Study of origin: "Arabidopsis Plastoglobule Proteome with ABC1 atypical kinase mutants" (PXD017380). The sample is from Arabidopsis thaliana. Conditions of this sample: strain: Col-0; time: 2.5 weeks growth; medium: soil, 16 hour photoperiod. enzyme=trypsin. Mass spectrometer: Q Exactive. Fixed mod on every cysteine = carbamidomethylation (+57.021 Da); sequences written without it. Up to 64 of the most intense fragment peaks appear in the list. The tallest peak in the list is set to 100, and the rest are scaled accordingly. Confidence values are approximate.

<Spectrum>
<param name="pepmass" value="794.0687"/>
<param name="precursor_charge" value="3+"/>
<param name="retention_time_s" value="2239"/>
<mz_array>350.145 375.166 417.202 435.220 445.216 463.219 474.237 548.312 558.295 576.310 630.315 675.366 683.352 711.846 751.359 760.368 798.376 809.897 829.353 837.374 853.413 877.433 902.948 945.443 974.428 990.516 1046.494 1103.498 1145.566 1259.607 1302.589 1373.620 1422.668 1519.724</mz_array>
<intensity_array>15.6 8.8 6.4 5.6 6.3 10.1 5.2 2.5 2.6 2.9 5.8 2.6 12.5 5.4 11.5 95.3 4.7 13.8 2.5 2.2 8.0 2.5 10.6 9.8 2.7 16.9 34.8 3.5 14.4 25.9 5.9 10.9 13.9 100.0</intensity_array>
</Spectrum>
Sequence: EGYLIVSVPYNVTFDHEQAAK
Posterior probability: 99%
Elemental formula: C109H162N26O34
Explained intensity: 84%
Bond coverage: 12 of 20
Measured neutral mass: 2379.184 Da
Residues whose order the peaks leave open: E1-L4, H16-K21
Matched peaks: 1519.724 -> y13, 760.368 -> y13(2+), 1046.494 -> y9, 1259.607 -> y11, 1145.566 -> y10, 1422.668 -> y12, 809.897 -> y14(2+), 683.352 -> y6, 751.359 -> y13-18(2+), 902.948 -> y16(2+), 463.219 -> b4, 945.443 -> y8, 375.166 -> int. PYN, 853.413 -> y15(2+), 445.216 -> b4-18, 630.315 -> y11(2+), 711.846 -> y12(2+), 474.237 -> int. VPYN, 798.376 -> y7, 576.310 -> b5, 558.295 -> b5-18, 675.366 -> b6, 548.312 -> a5